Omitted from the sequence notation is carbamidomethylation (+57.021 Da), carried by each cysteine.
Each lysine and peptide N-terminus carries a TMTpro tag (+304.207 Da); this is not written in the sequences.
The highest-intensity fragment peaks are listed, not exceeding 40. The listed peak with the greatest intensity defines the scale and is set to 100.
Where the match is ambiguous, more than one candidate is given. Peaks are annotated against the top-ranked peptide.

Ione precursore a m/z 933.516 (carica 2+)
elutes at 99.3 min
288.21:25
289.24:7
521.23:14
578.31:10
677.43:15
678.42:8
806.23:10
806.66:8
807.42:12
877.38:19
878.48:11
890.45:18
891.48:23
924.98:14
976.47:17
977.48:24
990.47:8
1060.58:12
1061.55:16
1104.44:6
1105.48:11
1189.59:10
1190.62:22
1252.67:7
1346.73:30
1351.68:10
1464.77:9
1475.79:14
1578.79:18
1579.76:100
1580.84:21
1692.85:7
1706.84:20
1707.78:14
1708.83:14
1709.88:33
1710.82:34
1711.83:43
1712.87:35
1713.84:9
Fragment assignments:
288.21: y2
890.45: y8
1060.58: y10
1189.59: y11
521.23: b2
578.31: b3
677.43: b4
806.23: b5
877.38: b6
976.47: b7
1104.44: b9
1578.79: b13
678.42: b4 iso1
878.48: b6 iso1
Candidate peptides:
#1 SEGVEAVGAFVLDLR - confident
Mods: only the fixed ones; Calculated monoisotopic mass: 1865.0219 Da; Bonds covered: 8 of 14; Source protein: SnoaL-like domain-containing protein (KY5_8009, A0A291QNA7); Position in protein: 46-60; Taxon: Streptomyces formicae; Observed mass: 1865.017 Da

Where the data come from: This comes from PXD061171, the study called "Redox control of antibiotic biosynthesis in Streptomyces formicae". Origin (species): Streptomyces formicae. The sample: material: whole-cell biomass; medium: SFM agar; time: 5 days growth. For digestion, trypsin was used. Peptides were fragmented with CID and the spectra were recorded on Orbitrap Eclipse. Low-resolution MS/MS; allow 0.5 m/z on fragment masses.